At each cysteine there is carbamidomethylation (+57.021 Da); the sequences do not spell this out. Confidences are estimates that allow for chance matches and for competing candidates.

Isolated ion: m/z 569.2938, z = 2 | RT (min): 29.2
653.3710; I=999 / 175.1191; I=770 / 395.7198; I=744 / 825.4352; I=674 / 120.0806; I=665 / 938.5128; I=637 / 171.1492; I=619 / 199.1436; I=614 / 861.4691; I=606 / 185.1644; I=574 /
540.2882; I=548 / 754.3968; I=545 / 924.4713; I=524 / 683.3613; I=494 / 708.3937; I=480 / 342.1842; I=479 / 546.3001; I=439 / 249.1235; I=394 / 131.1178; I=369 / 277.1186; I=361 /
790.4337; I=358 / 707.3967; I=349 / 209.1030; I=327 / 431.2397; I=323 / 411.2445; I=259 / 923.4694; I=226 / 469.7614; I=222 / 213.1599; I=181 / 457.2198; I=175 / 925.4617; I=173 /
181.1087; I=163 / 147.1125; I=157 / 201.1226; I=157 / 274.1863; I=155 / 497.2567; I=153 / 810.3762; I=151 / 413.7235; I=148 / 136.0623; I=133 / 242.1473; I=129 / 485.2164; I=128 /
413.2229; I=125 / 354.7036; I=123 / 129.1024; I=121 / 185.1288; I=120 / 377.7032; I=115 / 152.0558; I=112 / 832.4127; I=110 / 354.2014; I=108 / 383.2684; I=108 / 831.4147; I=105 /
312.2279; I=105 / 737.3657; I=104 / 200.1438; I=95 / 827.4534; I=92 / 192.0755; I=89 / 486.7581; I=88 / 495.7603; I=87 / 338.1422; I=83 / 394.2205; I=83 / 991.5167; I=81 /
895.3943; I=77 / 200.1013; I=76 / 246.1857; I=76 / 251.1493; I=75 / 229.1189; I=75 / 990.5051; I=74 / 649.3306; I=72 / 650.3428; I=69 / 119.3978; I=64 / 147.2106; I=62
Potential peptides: {"FEAHLEHVR": "99%"}
Modifications: none; Monoisotopic mass: 1136.5727 Da; Explained intensity: 38%; Backbone bonds with an ion: 8 of 8; Source protein: NADP-dependent fused malic enzyme oxidoreductase phosphotransacetylase (maeB, Q1LQ12); Position in protein: 575-583; Observed mass: 1136.573 Da; Residues whose order the peaks leave open: none
Explained peaks: imm. F (120.0806), y1 (175.1191), a2 (249.1235), y2 (274.1863), b2 (277.1186), y3-NH3 (394.2205), y6++ (395.7198), y3 (411.2445), y7++ (431.2397), a4 (457.2198), b4 (485.2164), y8-H2O++ (486.7581), y8++ (495.7603), y4 (540.2882), y5 (653.3710), y6 (790.4337), y7 (861.4691), y8 (990.5051), y8 isotope (991.5167)

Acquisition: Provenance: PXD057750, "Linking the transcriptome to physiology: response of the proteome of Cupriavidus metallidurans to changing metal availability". Material from Cupriavidus metallidurans CH34 was analysed. Recorded for this sample: medium: Tris-buffered mineral salt medium with sodium gluconate. Digest: trypsin. Fragmentation was carried out by HCD, with Orbitrap Exploris 480 as the instrument.